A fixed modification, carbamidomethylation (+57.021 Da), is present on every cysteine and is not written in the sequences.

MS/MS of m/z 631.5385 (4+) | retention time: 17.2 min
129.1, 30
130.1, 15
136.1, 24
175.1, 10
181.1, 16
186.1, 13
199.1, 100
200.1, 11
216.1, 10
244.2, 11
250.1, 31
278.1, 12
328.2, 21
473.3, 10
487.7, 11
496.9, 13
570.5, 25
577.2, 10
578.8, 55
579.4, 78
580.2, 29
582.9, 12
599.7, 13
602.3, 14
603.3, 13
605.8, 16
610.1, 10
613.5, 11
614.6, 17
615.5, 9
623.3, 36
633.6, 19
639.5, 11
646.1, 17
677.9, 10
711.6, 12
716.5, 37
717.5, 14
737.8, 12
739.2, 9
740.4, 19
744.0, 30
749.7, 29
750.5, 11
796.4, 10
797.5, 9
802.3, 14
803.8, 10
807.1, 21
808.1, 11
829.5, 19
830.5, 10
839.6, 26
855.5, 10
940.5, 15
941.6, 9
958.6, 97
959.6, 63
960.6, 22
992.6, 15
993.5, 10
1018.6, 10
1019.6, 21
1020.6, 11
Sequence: NYNTDTHSGGSVNAIHDHSNNIR [99%]
Modified residues: none
Elemental formula: C102H155N37O39
Error: -1.3 ppm
Matched intensity: 24%
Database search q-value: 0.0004
Source protein: Uncharacterized protein (A0A913X4I0)
Position in protein: 99-121
Taxon: Exaiptasia diaphana
Labelled peaks:
m/z 136.1: imm. Y
m/z 175.1: y1
m/z 250.1: a2
m/z 278.1: b2
m/z 496.9: y8^2+
m/z 639.5: y18^3+
m/z 646.1: y11^2+
m/z 677.9: y19^3+
m/z 739.2: y13^2+
m/z 740.4: y6
m/z 796.4: y15^2+
m/z 839.6: y16^2+
m/z 855.5: y7
m/z 958.6: y18^2+
m/z 992.6: y8
m/z 993.5: y8 M+1

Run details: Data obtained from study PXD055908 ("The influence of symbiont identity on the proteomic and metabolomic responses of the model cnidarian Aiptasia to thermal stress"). Sampled organism(s): Exaiptasia diaphana. Digestion protease: trypsin. MS instrument: Orbitrap Fusion Lumos | fragmentation: HCD. Fragment tolerance: 0.5 m/z.